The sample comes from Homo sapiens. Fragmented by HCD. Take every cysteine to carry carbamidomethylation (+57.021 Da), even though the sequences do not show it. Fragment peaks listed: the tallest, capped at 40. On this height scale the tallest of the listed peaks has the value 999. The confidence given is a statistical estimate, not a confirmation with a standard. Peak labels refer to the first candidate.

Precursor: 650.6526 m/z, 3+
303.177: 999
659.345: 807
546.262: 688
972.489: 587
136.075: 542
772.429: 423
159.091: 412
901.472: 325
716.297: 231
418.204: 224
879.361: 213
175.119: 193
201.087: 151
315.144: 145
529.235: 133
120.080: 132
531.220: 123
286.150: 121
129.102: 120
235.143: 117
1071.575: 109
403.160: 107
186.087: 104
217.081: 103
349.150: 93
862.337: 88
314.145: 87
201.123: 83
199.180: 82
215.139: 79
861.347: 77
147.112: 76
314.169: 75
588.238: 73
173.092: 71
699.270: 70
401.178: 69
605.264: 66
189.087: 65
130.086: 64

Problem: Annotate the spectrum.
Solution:
m/z 303.177: y2+
m/z 659.345: y5+
m/z 546.262: y4+
m/z 136.075: Imm-Y
m/z 772.429: y6+
m/z 159.091: Imm-W
m/z 901.472: y7+
m/z 716.297: b6+
m/z 418.204: y3+
m/z 879.361: b7+
m/z 175.119: y1+
m/z 201.087: int. AE
m/z 315.144: int. WQ
m/z 529.235: y4-NH3+
m/z 531.220: b4+
m/z 286.150: y2-NH3+
m/z 1071.575: y9+
m/z 403.160: b3+
m/z 186.087: int. QG
m/z 217.081: b2+
m/z 349.150: int. GQY
m/z 862.337: b7-NH3+
m/z 314.145: int. QGQ
m/z 861.347: b7-H2O+
m/z 314.169: int. AEL
m/z 588.238: b5+
m/z 173.092: int. AE-CO
m/z 699.270: b6-NH3+
m/z 401.178: y3-NH3+
m/z 189.087: a2+

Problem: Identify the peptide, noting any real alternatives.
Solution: TDWQGQYVAELLQDQR
How sure: 0.99

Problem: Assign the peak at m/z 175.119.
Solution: At m/z 175.119: y1+, corresponding to the last residue (R), charge 1+.